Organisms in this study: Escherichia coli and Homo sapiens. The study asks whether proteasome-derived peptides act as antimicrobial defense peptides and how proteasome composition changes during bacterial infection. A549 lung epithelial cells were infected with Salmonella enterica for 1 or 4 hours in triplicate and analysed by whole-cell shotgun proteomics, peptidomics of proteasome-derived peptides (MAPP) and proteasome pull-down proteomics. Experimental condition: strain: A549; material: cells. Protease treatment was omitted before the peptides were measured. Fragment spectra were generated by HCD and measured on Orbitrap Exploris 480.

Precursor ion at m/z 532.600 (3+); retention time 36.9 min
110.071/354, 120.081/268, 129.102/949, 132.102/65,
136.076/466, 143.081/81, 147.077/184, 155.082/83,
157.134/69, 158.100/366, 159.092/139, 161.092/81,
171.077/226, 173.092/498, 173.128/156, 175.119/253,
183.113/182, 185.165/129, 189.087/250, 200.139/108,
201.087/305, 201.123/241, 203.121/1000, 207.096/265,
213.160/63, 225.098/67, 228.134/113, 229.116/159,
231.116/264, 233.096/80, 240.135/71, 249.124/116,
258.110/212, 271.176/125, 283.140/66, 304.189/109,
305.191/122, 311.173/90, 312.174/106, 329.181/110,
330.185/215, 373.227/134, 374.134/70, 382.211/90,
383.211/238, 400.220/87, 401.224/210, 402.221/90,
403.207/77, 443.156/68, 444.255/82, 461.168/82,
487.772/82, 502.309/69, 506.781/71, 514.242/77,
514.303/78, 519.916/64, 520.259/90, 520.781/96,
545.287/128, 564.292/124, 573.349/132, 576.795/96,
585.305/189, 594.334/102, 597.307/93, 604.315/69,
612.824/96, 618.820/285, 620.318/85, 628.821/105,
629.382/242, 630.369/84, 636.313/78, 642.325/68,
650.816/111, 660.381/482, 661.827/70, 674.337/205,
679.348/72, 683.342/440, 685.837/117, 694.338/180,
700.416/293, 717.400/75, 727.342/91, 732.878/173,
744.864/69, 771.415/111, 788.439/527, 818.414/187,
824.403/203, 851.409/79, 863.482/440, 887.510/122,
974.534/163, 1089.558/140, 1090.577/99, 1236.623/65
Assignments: 502.31: y4 | 573.35: y5 | 660.38: y6 | 788.44: y7 | 887.51: y8 | 444.26: y8++ | 974.53: y9 | 487.77: y9++ | 1089.56: y10 | 545.29: y10++ | 1236.62: y11 | 618.82: y11++ | 683.34: y12++ | 732.88: y13++ | 231.12: b2 | 129.10: y1-H2O | 200.14: y2-H2O | 201.12: y2-NH3 | 771.42: y7-NH3 | 674.34: y12-H2O++ | 203.12: a2 | 120.08: immonium F
Match: MVEFDSVQSAQRAK
Estimated confidence: high, 99%
Other contenders: none found
Calculated mass: 1594.7773 Da; Cleavages seen: 10 of 13; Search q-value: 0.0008; Species: Homo sapiens; Measured neutral mass: 1594.778 Da; Stretches of unproven order: Q11-K14